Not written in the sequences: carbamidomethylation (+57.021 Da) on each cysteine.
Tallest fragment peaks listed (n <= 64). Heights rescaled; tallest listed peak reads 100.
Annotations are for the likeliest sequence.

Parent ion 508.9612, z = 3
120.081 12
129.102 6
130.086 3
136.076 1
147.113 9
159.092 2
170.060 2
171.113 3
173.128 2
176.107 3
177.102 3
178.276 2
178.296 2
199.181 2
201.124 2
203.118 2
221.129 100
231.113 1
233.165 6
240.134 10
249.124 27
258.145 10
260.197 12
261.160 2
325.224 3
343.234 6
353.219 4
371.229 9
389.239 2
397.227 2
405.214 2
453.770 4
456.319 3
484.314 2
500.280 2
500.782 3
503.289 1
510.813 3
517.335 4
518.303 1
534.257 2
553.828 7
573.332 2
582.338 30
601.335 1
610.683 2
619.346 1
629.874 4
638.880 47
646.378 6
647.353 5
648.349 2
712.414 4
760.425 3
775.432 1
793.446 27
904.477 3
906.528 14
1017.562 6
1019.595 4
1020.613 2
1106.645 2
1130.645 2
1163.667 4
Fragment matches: y1 +K at 147.113 | y2 +I at 260.197 | y3 +E at 389.239 | y4 +K at 517.335 | y5 +E at 646.378 | y6 +F at 793.446 | y6 2+ at 397.227 | y7 +I at 906.528 | y7 2+ at 453.770 | y9 +SL at 1106.645 | y9 2+ at 553.828 | y10 +G at 1163.667 | y10 2+ at 582.338 | y11 2+ +L at 638.880 | y12 2+ +F at 712.414 | b2 +TF at 249.124 | b6 at 619.346 | y1-H2O at 129.102 | y1-NH3 at 130.086 | y3-H2O at 371.229 | y6-H2O at 775.432 | y10-H2O 2+ at 573.332 | y11-H2O 2+ at 629.874 | b2-H2O at 231.113 | b6-H2O at 601.335 | a2 at 221.129 | parent-NH3 3+ at 503.289 | int(LG) at 171.113 | int(SL-CO) at 173.128 | int(SL) at 201.124 | int(FL-CO) at 233.165 | int(EK-H2O) at 240.134 | int(EK) at 258.145 | int(FL) at 261.160 | int(FEK) at 405.214 | int(FEKE) at 534.257 | Imm-F at 120.081
Candidate sequences:
1) TFLGSLIFEKEIK [0.99]
Mods: none
Formula: C73H117N15O20
Calculated monoisotopic mass: 1523.8599 Da
Bond coverage: 11 of 12
Source protein: Serine/threonine-protein kinase 31 (Stk31, Q99MW1)
Taxon: Mus musculus
Measured neutral mass: 1523.862 Da

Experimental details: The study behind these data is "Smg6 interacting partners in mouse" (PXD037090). organism=Mus musculus. enzyme=trypsin. The mass spectrometer used was LTQ Orbitrap Elite, with HCD as the fragmentation method.